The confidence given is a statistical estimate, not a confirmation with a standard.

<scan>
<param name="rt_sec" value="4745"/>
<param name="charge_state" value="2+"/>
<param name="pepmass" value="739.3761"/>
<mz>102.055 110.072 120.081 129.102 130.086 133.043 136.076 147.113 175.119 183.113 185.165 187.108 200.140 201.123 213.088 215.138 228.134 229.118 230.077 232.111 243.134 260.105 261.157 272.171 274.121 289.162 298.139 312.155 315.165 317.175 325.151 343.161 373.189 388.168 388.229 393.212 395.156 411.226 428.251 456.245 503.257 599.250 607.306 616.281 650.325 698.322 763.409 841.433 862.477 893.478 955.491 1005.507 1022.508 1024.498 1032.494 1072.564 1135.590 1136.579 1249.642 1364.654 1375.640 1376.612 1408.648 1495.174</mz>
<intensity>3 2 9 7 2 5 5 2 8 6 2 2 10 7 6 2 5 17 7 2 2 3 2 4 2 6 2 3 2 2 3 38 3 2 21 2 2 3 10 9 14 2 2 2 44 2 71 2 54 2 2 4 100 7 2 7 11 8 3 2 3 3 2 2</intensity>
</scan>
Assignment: LDNLC[Carbamidomethyl]VIFDVNR
Posterior probability: 0.99
Mods: carbamidomethylation on C5; Molecular formula: C64H104N18O20S; Mass error: -1.3 ppm; Intensity explained: 81%; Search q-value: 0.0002; Order taken from the database: none
Assigned peaks:
* 175.119 = y1
* 289.162 = y2
* 388.229 = y3
* 503.257 = y4
* 650.325 = y5
* 763.409 = y6
* 862.477 = y7
* 1022.508 = y8
* 1135.590 = y9
* 1249.642 = y10
* 1364.654 = y11
* 229.118 = b2
* 343.161 = b3
* 456.245 = b4
* 616.281 = b5
* 325.151 = b3-18
* 599.250 = b5-17
* 698.322 = b6-17
* 201.123 = a2
* 315.165 = a3
* 428.251 = a4
* 200.140 = internal NL-28
* 228.134 = internal NL
* 230.077 = internal DN
* 232.111 = internal C[Carbamidomethyl]V-28
* 260.105 = internal C[Carbamidomethyl]V
* 261.157 = internal IF
* 274.121 = internal LC[Carbamidomethyl]
* 373.189 = internal LC[Carbamidomethyl]V
* 120.081 = immonium F
* 133.043 = immonium C(cam)

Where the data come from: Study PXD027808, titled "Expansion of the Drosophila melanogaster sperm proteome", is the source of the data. The sample analysed here came from Drosophila melanogaster. Sample conditions: strain: w1118; material: sperm from seminal vesicles; time: 7 days old; medium: cornmeal medium. The proteins were cleaved with trypsin. What were the spectra measured on? Q Exactive.